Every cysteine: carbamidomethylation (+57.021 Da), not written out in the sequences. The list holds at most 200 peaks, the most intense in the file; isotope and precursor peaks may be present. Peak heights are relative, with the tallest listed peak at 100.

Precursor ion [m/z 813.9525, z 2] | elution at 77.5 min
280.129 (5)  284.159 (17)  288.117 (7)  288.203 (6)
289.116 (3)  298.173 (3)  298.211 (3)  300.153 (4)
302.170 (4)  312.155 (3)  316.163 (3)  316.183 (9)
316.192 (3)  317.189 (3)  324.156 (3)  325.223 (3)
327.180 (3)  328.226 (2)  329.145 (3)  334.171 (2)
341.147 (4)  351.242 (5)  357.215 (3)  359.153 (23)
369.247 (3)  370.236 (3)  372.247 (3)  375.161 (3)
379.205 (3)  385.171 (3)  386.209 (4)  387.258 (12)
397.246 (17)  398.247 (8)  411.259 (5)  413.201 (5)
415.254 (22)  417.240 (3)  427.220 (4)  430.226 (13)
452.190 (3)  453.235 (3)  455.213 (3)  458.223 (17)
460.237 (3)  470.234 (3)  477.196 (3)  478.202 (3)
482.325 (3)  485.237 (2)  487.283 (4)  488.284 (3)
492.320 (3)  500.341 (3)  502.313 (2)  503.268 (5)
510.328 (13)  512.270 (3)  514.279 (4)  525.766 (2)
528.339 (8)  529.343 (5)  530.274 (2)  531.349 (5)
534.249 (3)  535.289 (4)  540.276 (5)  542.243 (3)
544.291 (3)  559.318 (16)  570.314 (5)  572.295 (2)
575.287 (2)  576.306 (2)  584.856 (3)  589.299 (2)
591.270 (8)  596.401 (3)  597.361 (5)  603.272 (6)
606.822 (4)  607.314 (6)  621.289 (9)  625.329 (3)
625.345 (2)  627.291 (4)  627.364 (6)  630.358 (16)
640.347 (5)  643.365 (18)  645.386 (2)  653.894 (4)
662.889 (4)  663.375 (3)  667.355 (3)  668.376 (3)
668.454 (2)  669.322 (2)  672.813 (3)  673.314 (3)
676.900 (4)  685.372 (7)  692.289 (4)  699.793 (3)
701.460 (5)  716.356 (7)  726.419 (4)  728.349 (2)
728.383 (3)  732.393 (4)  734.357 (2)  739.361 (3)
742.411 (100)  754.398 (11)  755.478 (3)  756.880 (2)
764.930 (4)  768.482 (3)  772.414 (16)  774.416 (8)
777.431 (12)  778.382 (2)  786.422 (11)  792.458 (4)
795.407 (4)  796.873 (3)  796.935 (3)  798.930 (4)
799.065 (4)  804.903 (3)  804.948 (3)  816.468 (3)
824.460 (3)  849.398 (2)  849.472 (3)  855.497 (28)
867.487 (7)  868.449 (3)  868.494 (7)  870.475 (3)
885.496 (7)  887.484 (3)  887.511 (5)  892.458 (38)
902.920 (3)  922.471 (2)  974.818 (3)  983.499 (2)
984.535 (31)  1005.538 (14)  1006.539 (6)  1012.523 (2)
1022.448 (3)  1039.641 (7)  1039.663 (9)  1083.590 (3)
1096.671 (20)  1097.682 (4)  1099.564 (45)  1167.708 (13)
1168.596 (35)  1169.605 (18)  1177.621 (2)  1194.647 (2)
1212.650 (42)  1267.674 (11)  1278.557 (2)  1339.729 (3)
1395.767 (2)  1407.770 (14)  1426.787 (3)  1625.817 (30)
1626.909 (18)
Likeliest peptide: VTTILDELPEEVIR (confident)
PTMs: none
Monoisotopic mass: 1625.8876 Da
Mass error: +1.7 ppm
Share of listed intensity explained: 37%
Bond coverage: 8 of 13
Precursor neutral mass: 1625.890 Da
Annotated peaks:
y2	288.203
y6	742.411
y7	855.497
y8	984.535
y9	1099.564
y10	1212.650
y10^2	606.822
y11^2	663.375
y12	1426.787
b3	302.170
b4	415.254
b5	528.339
b6	643.365
b7	772.414
b8	885.496
y10-18	1194.647
b3-18	284.159
b4-18	397.246
b5-18	510.328
b6-18	625.345
b7-18	754.398
b8-18	867.487
a4	387.258
a5	500.341
precursor-18^2	804.948
internal-TIL	328.226
internal-DELP	455.213
b4-18+i	398.247
b5+i	529.343
b8-18+i	868.494
Probable second peptide in the scan: TGEAVYLDFAAAIER [z=2] - b3 288.117, b4 359.153, b5 458.223, y4 488.284, y5 559.318, b6 621.289, y6 630.358, y7 777.431, b8 849.398, y8 892.458, y9 1005.538, y10 1168.596, y11 1267.674

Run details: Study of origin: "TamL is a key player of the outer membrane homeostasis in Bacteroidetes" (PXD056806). The origin of the sample is Flavobacterium johnsoniae. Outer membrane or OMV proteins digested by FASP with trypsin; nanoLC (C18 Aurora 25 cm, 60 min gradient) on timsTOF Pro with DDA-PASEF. The sample: medium: CYE medium. The enzyme used for digestion was trypsin. Data acquired on timsTOF Pro.